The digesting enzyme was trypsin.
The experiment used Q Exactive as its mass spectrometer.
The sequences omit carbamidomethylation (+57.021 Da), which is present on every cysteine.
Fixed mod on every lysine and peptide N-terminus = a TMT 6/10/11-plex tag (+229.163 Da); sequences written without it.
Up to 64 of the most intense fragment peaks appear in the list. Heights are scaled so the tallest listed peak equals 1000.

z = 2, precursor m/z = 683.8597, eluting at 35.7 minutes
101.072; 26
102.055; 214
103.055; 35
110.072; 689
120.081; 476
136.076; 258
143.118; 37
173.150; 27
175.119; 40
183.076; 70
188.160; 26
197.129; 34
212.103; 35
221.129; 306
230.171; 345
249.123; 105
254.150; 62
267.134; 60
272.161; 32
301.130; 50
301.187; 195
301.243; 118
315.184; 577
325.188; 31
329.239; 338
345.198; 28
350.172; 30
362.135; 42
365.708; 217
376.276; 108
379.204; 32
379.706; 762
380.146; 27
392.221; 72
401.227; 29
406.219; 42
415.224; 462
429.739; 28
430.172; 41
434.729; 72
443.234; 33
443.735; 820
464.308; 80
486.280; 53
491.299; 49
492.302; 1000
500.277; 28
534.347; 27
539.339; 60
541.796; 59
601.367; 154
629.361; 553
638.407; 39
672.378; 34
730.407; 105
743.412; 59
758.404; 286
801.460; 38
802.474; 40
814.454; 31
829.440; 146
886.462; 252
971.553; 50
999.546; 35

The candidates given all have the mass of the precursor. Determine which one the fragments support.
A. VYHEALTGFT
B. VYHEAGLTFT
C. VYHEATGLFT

B, sequence VYHEAGLTFT.

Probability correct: 99%
Annotation: 102.055 [y1-18] | 110.072 [Imm-H] | 120.081 [Imm-F] | 136.076 [Imm-Y] | 230.171 [tag ion] | 249.123 [y2-18] | 254.150 [int. GLT-18] | 267.134 [y2] | 272.161 [int. GLT] | 301.130 [int. YH] | 301.243 [a1] | 329.239 [b1] | 350.172 [y3-18] | 406.219 [b5-18^2] | 415.224 [b5^2] | 430.172 [int. YHE] | 434.729 [b6-18^2] | 443.735 [b6^2] | 464.308 [a2] | 492.302 [b2] | 500.277 [b7^2] | 541.796 [b8-18^2] | 601.367 [a3] | 629.361 [b3] | 730.407 [a4] | 758.404 [b4] | 829.440 [b5] | 886.462 [b6] | 971.553 [a7] | 999.546 [b7]